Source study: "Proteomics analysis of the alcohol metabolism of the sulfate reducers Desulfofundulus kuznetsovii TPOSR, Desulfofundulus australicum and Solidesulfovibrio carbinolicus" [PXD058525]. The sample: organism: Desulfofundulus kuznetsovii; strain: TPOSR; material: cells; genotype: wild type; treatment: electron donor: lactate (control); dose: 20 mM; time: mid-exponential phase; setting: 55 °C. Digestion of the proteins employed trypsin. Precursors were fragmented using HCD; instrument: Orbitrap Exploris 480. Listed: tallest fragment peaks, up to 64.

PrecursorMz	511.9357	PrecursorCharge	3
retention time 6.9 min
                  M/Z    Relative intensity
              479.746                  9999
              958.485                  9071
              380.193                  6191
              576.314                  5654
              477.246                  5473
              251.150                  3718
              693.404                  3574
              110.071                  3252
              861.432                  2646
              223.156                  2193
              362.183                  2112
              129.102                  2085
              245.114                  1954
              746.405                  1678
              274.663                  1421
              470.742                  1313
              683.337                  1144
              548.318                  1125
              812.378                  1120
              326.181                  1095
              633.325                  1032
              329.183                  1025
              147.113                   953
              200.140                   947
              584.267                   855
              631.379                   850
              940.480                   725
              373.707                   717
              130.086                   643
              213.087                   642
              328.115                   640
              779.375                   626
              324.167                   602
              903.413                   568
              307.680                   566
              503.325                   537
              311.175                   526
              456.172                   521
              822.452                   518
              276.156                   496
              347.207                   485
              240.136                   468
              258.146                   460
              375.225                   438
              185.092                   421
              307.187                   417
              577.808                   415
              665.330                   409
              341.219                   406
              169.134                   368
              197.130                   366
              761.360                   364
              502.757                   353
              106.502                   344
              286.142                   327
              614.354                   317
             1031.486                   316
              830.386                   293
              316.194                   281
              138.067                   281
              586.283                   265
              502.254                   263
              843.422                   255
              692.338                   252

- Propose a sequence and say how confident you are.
  HIEPVPDDQKVEK (almost certain)

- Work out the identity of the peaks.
  479.746: y8++ | 958.485: y8+ | 380.193: b3+ | 576.314: b5+ | 477.246: b4+ | 251.150: b2+ | 110.071: Imm-H | 861.432: y7+ | 223.156: a2+ | 362.183: b3-H2O+ | 129.102: y1-H2O+ | 746.405: y6+ | 470.742: y8-H2O++ | 683.337: int PDDQKV | 548.318: a5+ | 633.325: y11-H2O++ | 147.113: y1+ | 584.267: int PDDQK | 631.379: y5+ | 940.480: y8-H2O+ | 373.707: y6++ | 130.086: y1-NH3+ | 213.087: int PD | 328.115: int PDD | 307.680: y5-NH3++ | 456.172: int PDDQ | 276.156: y2+ | 258.146: y2-H2O+ | 375.225: y3+ | 185.092: int PD-CO | 307.187: y5-H2O++ | 577.808: y10++ | 169.134: int PV-CO | 197.130: int PV | 614.354: y5-NH3+ | 1031.486: b9+ | 316.194: y5++ | 843.422: y7-H2O+

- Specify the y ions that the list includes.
  y1, y2, y3, y5, y6, y7, y8 and y10.

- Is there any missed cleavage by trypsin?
  Missed cleavages: 1; C-terminal to K10.

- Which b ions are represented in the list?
  b2, b3, b4, b5 and b9.